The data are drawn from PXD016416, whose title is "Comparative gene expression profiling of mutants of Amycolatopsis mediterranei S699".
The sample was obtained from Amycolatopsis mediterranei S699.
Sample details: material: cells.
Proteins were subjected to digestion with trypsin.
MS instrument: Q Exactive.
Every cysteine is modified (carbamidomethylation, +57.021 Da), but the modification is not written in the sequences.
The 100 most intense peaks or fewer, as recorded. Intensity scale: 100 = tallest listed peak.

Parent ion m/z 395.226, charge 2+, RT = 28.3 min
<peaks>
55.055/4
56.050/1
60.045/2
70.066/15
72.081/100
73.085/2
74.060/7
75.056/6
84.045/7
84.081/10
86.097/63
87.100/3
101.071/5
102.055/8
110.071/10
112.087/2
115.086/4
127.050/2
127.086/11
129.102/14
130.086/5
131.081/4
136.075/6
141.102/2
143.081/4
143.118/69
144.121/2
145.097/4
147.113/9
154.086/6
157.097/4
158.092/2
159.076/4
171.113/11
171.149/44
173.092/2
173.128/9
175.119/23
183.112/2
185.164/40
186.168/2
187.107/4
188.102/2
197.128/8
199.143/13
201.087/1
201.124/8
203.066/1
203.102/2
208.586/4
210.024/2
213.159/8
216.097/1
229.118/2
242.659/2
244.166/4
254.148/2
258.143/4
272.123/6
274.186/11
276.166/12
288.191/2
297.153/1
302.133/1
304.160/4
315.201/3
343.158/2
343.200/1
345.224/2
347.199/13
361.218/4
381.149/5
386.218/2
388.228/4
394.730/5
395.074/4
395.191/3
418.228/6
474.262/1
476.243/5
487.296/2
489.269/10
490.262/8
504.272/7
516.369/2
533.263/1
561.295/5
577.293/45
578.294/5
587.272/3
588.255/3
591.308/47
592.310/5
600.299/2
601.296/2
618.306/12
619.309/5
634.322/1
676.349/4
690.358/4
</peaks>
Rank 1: LVTEATR (99%)
Mods: none
Molecular formula: C33H60N10O12
Matched intensity: 40%
Bonds covered: 5 of 6
Protein match: M protein (RAM_35370, A0A9R0P3K4)
Protein positions: 229-235
Species: Amycolatopsis mediterranei
Identified fragments: immonium V at 72.081, immonium L/I at 86.097, y5 at 577.293, a2 at 185.164, y1 at 175.119, y3 at 347.199, y2 at 276.166, b2 at 213.159, immonium E at 102.055, immonium T at 74.060, immonium E-18 at 84.045, y4 at 476.243, y5 iso1 at 578.294, immonium L/I iso1 at 87.100, immonium V iso1 at 73.085, immonium R-17 at 112.087, a2 iso1 at 186.168, parent-18^2+ at 386.218, y1-17 at 158.092, internal-TEA at 302.133